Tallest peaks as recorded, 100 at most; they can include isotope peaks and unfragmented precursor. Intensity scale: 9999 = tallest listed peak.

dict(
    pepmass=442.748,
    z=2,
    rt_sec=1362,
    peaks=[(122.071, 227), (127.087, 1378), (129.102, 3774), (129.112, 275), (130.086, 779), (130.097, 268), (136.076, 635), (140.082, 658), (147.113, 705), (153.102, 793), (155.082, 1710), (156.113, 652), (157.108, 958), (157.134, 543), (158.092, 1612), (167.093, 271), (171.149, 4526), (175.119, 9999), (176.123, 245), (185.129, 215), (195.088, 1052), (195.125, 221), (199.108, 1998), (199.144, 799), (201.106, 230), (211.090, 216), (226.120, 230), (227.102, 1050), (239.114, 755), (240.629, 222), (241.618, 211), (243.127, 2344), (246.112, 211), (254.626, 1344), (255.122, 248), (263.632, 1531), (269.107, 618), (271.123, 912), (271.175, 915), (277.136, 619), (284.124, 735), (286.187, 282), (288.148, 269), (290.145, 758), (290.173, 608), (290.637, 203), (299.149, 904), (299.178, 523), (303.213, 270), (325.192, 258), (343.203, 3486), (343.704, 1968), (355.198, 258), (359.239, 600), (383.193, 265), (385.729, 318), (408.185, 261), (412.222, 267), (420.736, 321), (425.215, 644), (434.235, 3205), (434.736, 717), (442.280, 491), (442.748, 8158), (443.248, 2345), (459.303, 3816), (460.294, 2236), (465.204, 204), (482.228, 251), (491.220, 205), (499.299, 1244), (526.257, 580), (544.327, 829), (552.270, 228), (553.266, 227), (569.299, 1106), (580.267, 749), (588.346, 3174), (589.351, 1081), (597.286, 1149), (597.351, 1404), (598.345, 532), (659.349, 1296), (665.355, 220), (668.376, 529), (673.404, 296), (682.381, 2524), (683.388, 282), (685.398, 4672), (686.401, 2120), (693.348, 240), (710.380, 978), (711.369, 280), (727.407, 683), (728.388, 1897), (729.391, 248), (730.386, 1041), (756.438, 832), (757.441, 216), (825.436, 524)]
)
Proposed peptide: RMHTALR
How sure: 99%
Mods: none
Formula: C36H65N15O9S
Monoisotopic mass: 883.4810 Da
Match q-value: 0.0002
Neutral mass: 883.481 Da
Labelled peaks: y1 (175.119); y3 (359.239); y4 (460.294); y5 (597.351); y5²⁺ (299.178); y6 (728.388); b2 (288.148); b3 (425.215); b4 (526.257); b4²⁺ (263.632); b5 (597.286); b5²⁺ (299.149); b6 (710.380); y1-H2O (157.108); y1-NH3 (158.092); y2-NH3 (271.175); y4-H2O (442.280); y5-H2O²⁺ (290.173); y6-NH3 (711.369); b2-NH3 (271.123); b3-NH3 (408.185); b4-H2O²⁺ (254.626); b4-NH3²⁺ (255.122); b5-NH3 (580.267); b5-H2O²⁺ (290.145); b5-NH3²⁺ (290.637); b6-NH3 (693.348); a1 (129.112); a5 (569.299); a6 (682.381); parent-NH3²⁺ (434.235); parent²⁺ (442.748); y1 13C (176.123); parent-NH3²⁺ 13C (434.736); parent²⁺ 13C (443.248); a6 13C (683.388); y6 13C (729.391)

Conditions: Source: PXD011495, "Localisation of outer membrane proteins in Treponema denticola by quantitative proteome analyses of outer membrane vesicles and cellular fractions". Species of origin: Treponema denticola ATCC 35405. The sample: strain: ATCC 35405. enzyme=trypsin. Mass spectrometer: Q Exactive.